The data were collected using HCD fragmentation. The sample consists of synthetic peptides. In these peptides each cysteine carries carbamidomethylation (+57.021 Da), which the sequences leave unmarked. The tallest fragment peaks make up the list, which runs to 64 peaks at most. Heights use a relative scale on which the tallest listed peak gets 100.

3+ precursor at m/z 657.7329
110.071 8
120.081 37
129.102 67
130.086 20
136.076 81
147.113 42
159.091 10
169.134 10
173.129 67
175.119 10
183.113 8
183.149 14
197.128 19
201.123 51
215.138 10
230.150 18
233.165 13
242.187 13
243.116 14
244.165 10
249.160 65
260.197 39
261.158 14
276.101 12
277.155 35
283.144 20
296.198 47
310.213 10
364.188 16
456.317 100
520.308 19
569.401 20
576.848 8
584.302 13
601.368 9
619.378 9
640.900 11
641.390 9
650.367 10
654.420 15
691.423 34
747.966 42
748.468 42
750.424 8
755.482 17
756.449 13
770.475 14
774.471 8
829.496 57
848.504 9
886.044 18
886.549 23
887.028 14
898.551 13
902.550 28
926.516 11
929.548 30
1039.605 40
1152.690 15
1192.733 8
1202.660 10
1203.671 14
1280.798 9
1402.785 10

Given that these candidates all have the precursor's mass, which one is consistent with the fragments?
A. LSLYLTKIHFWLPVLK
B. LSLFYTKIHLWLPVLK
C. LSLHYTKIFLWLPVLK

Option A, LSLYLTKIHFWLPVLK.

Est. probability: 0.99
Explained peaks: 147.113: y1 | 260.197: y2 | 456.317: y4 | 569.401: y5 | 755.482: y6 | 902.550: y7 | 1039.605: y8 | 520.308: y8++ | 1152.690: y9 | 576.848: y9++ | 1280.798: y10 | 640.900: y10++ | 691.423: y11++ | 747.966: y12++ | 829.496: y13++ | 886.044: y14++ | 929.548: y15++ | 201.123: b2 | 1402.785: b11 | 129.102: y1-H2O | 130.086: y1-NH3 | 242.187: y2-H2O | 183.113: b2-H2O | 296.198: b3-H2O | 173.129: a2 | 169.134: internal-PV-CO | 197.128: internal-PV | 215.138: internal-LT | 230.150: internal-TK | 249.160: internal-LY-CO | 277.155: internal-LY | 310.213: internal-LPV | 364.188: internal-SLY | 584.302: internal-IHFW | 110.071: immonium H | 120.081: immonium F | 136.076: immonium Y | 159.091: immonium W | 748.468: y12++ 13C | 886.549: y14++ 13C